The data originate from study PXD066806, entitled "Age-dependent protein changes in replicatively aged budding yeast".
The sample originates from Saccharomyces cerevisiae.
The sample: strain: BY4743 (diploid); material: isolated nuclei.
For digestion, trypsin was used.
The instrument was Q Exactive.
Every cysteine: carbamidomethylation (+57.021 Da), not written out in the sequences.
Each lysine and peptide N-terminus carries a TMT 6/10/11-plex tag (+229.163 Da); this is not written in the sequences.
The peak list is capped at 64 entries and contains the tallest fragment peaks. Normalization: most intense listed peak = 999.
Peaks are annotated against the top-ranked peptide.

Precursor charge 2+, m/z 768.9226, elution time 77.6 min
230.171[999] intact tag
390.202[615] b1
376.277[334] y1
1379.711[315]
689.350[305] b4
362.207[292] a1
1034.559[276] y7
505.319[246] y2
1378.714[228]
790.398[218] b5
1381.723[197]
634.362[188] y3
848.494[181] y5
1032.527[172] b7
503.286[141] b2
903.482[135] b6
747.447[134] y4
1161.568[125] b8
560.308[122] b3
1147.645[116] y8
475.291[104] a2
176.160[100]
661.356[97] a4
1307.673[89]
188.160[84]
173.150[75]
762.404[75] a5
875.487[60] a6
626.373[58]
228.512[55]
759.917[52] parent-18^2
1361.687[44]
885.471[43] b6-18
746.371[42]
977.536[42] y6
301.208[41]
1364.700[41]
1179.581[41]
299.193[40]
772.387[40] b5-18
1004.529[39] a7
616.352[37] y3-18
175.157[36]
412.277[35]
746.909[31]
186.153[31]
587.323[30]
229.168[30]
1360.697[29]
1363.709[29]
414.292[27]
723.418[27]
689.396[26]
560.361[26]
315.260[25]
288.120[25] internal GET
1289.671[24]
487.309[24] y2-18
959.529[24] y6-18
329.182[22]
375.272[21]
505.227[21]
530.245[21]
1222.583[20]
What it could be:
1. CIGETLEEK (0.99)
Mass error: +2.3 ppm | From protein: Triosephosphate isomerase (TPI1, P00942) | Protein positions: 126-134 | Species: Saccharomyces cerevisiae